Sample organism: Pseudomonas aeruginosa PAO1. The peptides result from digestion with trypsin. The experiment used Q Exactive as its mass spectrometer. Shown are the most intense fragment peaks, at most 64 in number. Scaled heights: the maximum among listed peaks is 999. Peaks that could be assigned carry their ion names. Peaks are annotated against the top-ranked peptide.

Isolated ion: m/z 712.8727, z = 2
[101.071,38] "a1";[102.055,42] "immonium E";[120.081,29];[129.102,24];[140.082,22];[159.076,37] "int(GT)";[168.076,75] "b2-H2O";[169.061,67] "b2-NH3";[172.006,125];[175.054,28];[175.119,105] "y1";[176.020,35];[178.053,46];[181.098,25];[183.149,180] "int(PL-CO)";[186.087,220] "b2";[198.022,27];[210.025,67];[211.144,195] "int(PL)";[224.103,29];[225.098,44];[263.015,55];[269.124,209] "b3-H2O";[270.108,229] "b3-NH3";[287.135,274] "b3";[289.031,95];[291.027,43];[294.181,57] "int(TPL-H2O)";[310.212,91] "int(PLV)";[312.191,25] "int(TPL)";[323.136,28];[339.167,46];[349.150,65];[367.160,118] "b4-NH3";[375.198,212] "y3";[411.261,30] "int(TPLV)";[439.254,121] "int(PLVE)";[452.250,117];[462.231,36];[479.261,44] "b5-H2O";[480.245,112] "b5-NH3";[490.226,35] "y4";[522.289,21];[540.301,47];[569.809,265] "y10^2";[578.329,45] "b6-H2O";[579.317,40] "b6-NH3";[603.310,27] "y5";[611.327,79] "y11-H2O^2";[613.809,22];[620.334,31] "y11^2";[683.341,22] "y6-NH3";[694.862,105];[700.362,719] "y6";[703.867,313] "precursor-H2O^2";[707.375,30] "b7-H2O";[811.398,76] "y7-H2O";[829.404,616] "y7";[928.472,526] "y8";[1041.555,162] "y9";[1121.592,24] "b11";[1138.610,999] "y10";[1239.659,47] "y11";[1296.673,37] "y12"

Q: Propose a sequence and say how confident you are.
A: QGTPLVEPLDAER (prob. 0.99)

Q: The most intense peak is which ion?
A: The peak at m/z 1138.610 belongs to y10, i.e. the last 10 residues (PLVEPLDAER), charge 1+.

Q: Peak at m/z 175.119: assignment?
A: The peak at m/z 175.119 is y1: the last residue (R), charge 1+.

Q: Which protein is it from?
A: Enterochelin esterase N-terminal domain-containing protein (PA2452, Q9I130), residues 157 to 169.

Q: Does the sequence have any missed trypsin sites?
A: It has none.